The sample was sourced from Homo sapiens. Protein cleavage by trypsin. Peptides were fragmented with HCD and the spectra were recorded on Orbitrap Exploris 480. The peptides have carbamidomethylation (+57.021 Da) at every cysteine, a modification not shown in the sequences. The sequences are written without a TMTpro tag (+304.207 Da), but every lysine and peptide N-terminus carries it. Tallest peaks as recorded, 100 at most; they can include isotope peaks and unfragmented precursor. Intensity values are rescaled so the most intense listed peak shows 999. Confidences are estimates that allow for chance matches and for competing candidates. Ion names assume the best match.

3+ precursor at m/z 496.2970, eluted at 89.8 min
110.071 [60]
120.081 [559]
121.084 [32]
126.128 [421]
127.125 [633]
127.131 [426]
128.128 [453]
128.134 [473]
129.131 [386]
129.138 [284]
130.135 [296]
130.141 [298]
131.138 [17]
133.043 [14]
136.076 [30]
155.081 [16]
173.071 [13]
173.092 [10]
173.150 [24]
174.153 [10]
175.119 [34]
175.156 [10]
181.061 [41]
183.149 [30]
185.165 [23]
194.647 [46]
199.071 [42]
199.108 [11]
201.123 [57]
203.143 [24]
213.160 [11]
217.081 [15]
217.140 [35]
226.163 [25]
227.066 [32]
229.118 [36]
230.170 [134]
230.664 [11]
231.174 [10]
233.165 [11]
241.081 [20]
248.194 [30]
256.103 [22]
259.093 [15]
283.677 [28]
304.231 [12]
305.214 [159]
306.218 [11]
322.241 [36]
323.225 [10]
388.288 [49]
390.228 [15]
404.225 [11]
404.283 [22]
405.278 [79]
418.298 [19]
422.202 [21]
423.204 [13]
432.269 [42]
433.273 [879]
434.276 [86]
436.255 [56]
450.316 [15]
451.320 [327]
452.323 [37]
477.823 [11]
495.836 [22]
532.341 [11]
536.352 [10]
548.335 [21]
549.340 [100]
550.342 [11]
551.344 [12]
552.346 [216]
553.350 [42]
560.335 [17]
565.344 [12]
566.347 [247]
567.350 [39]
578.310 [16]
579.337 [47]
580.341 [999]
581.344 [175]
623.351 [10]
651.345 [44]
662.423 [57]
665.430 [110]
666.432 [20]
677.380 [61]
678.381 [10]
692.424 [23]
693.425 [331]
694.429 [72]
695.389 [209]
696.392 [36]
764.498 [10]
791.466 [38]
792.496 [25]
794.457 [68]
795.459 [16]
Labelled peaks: [(120.081, "immonium F"), (121.084, "immonium F isotope"), (126.128, "reporter"), (127.125, "reporter"), (127.131, "reporter"), (128.128, "reporter"), (128.134, "reporter"), (129.131, "reporter"), (129.138, "reporter"), (130.135, "reporter"), (130.141, "reporter"), (131.138, "reporter"), (185.165, "int(LV-CO)"), (201.123, "int(VE-CO)"), (213.160, "int(LV)"), (226.163, "y1++"), (229.118, "int(VE)"), (283.677, "y2++"), (305.214, "intact tag"), (306.218, "intact tag isotope"), (405.278, "a1"), (433.273, "b1"), (434.276, "b1 isotope"), (451.320, "y1"), (452.323, "y1 isotope"), (548.335, "y2-H2O"), (552.346, "a2"), (553.350, "a2 isotope"), (566.347, "y2"), (567.350, "y2 isotope"), (580.341, "b2"), (581.344, "b2 isotope"), (665.430, "a3"), (666.432, "a3 isotope"), (677.380, "y3-H2O"), (678.381, "y3-H2O isotope"), (693.425, "b3"), (694.429, "b3 isotope"), (695.389, "y3"), (696.392, "y3 isotope"), (764.498, "a4"), (792.496, "b4"), (794.457, "y4"), (795.459, "y4 isotope")]
Leading candidate: QFLVEDK
Posterior probability: 0.99
Next best: nothing close
Modified residues: only the fixed ones; Chemical formula: C56[13C]14H113N11[15N]4O19; Theoretical neutral mass: 1485.8688 Da; Mass error: +0.2 ppm; Intensity explained: 85%; Protein: Protein transport protein Sec24D (SEC24D, O94855); Protein positions: 1002-1008; Protein's organism: Homo sapiens; Measured neutral mass: 1485.869 Da; Residues whose order the peaks leave open: none